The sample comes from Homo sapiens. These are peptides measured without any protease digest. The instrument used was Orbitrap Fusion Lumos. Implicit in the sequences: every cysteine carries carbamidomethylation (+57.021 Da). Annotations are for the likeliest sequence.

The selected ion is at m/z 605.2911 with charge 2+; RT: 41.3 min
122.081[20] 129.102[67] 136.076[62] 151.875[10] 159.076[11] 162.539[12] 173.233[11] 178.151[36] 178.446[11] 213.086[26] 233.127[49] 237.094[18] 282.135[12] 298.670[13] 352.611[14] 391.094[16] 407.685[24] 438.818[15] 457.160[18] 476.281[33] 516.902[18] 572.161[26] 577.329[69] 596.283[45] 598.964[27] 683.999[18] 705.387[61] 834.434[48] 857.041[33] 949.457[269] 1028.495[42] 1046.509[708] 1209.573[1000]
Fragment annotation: 476.281 -> y4+ | 577.329 -> y5+ | 705.387 -> y6+ | 834.434 -> y7+ | 949.457 -> y8+ | 1046.509 -> y9+ | 1028.495 -> y9-H2O+ | 233.127 -> a2+ | 596.283 -> p-H2O++ | 1209.573 -> p+ | 213.086 -> internal PD | 136.076 -> imm(Y)
Candidates, best first:
1. YPDEQTSRTL (prob. 0.99)
Modified residues: none | Elemental formula: C51H80N14O20 | Calculated monoisotopic mass: 1208.5673 Da | Precursor mass error: +0.3 ppm | Share of listed intensity explained: 85% | Cleavages seen: 6 of 9 | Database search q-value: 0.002 | Source protein: Ras/Rap GTPase-activating protein SynGAP (SYNGAP1, Q96PV0) | Measured neutral mass: 1208.568 Da | Stretches of unproven order: S7-L10